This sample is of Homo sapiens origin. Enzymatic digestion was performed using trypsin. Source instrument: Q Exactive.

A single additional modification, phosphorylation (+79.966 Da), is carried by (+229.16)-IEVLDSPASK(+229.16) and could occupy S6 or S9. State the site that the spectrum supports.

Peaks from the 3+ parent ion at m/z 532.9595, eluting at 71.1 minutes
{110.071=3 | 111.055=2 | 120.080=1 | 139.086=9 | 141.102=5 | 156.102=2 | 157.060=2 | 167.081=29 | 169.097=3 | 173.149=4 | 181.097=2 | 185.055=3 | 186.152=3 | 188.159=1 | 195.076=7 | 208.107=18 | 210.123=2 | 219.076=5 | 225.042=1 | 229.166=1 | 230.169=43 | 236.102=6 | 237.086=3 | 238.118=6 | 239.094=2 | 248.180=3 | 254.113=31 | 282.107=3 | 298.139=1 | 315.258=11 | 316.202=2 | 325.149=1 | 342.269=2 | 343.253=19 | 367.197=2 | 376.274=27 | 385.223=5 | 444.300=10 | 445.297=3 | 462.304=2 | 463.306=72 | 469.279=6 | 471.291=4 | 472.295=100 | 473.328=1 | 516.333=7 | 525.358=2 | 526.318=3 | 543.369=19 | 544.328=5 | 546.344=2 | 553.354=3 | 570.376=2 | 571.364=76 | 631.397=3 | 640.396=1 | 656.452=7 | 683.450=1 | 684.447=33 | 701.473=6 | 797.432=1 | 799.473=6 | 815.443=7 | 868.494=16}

S6 fits y4^2 at 316.202, y2 at 463.306 and y4 at 631.397; the alternative, S9, fails to. With the modification at S6, the peptide reads (+229.16)-IEVLDS(+79.97)PASK(+229.16).

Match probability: 99%
Assigned peaks:
| m/z | ion |
|---|---|
| 141.102 | int. PA-CO |
| 169.097 | int. PA |
| 230.169 | tag ion |
| 315.258 | a1 |
| 316.202 | y4^2 |
| 343.253 | b1 |
| 376.274 | y1 |
| 444.300 | a2 |
| 445.297 | y2-H2O |
| 463.306 | y2 |
| 472.295 | b2 |
| 516.333 | y3-H2O |
| 543.369 | a3 |
| 553.354 | b3-H2O |
| 571.364 | b3 |
| 631.397 | y4 |
| 656.452 | a4 |
| 684.447 | b4 |
| 799.473 | b5 |
| 815.443 | y6-H3PO4 |
| 868.494 | b6-H3PO4 |